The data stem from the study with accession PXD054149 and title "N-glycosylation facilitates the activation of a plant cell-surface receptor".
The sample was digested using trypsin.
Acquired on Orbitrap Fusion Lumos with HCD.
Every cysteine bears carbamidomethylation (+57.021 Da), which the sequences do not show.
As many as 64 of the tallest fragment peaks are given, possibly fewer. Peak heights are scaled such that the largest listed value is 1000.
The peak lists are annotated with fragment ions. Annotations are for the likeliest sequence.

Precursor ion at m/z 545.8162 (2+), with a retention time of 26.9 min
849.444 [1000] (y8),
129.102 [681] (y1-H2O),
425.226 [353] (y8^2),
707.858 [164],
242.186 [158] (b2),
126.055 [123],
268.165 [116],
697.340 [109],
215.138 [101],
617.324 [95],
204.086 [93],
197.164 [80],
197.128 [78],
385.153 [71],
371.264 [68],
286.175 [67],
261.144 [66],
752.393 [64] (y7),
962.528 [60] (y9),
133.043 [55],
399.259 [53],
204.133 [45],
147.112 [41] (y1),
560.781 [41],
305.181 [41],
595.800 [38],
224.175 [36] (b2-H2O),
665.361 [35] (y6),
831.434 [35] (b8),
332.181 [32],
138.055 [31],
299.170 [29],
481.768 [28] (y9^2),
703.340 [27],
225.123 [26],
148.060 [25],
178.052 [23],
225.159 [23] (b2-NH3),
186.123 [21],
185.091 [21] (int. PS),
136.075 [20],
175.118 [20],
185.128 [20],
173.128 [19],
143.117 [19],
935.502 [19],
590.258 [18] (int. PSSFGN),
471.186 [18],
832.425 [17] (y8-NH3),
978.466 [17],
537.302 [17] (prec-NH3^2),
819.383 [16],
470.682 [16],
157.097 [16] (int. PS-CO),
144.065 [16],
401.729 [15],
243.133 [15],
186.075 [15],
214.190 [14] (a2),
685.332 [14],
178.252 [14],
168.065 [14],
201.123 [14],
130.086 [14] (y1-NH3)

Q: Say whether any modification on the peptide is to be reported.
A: No, none.

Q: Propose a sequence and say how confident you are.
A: KIPSSFGNLK
Certainty: 99%

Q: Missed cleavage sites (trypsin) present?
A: Missed cleavage count: 1; located after K1.

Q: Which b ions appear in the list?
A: b2 and b8.